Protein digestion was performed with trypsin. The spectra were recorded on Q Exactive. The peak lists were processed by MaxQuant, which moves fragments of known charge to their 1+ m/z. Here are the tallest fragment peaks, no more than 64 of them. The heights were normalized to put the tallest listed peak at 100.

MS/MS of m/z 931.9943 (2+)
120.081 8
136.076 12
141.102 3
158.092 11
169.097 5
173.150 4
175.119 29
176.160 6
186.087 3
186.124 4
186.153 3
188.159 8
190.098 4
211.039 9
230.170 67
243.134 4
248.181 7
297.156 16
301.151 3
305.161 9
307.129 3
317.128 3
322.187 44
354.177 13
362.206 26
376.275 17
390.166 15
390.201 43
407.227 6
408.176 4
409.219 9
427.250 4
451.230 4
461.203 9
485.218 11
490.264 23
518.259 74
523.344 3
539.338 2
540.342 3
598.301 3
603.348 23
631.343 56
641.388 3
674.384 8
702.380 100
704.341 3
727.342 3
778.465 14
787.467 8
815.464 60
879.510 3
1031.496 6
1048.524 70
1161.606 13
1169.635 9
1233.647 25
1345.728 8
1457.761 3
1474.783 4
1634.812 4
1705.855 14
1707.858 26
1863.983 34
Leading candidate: (tmt)-C(cam)QIAIPAQGMIEFR (prob. 0.99)
Molecular formula: C79[13C]4H136N21[15N]O22S2 | Precursor error: -0.3 ppm | Explained intensity: 73% | Bond coverage: 8 of 13 | Precursor neutral mass: 1861.974 Da
Assignments:
y1	175.119
y2	322.187
y3	451.230
y9	1048.524
y10	1161.606
y12	1345.728
b1	390.201
b2	518.259
b3	631.343
b4	702.380
b5	815.464
y1-NH3	158.092
y2-NH3	305.161
y9-NH3	1031.496
a1	362.206
a2	490.264
a3	603.348
a4	674.384
a5	787.467
internal PA-CO	141.102
internal PA	169.097
internal QG	186.087
internal IE	243.134
internal PAQ	297.156
internal QGM	317.128
internal PAQG	354.177
internal PAQGM	485.218
internal PAQGMI	598.301
imm(F)	120.081
whole tag	230.170